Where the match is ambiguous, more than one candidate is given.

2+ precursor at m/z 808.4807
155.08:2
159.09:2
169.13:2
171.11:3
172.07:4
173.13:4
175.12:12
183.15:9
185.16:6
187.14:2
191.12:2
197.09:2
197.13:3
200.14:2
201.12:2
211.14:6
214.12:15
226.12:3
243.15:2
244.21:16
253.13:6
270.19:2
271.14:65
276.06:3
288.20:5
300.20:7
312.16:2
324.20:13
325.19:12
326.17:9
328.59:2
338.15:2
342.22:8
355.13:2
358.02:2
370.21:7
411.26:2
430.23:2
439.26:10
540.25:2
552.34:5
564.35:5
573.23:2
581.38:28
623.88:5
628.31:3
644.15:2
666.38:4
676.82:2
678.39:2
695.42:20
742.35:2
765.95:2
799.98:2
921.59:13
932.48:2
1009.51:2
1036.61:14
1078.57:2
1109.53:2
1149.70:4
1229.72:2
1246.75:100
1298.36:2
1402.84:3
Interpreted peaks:
  169.13 int VP-CO
  172.07 int NG
  175.12 y_1
  183.15 int PL-CO
  197.09 b_2-NH3
  197.13 int VP
  211.14 int PL
  214.12 b_2
  243.15 a_3
  253.13 b_3-H2O
  270.19 y_2-H2O
  271.14 b_3
  288.20 y_2
  325.19 int INP
  326.17 int PLD
  342.22 a_4
  370.21 b_4
  439.26 int PLDL
  552.34 int PLDLI
  564.35 y_5-NH3
  581.38 y_5
  623.88 y_11(2+)
  666.38 int PLDLIN
  678.39 y_6-NH3
  695.42 y_6
  921.59 y_8
  1036.61 y_9
  1149.70 y_10
  1229.72 y_11-NH3
  1246.75 y_11
  1402.84 y_13
Sequence: VNGVPLDLINPPVLR
Assignment confidence: confident, 99%
Chemical formula: C74H126N20O20
Matched intensity: 78%
Bond coverage: 10 of 14
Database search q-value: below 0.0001
Observed mass: 1614.947 Da

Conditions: The sample was taken from Entamoeba histolytica HM-1:IMSS. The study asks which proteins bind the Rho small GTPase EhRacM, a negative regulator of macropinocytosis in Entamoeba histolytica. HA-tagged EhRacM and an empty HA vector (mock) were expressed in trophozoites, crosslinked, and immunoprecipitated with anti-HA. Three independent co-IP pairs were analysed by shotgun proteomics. Experimental condition: strain: HM-1:IMSS; material: trophozoites; genotype: HA-EhRacM overexpression; treatment: DSP crosslinking; medium: BIS medium; extract: anti-HA co-immunoprecipitation eluate. Proteolysis was carried out with trypsin. Acquisition instrument: Orbitrap Fusion Lumos.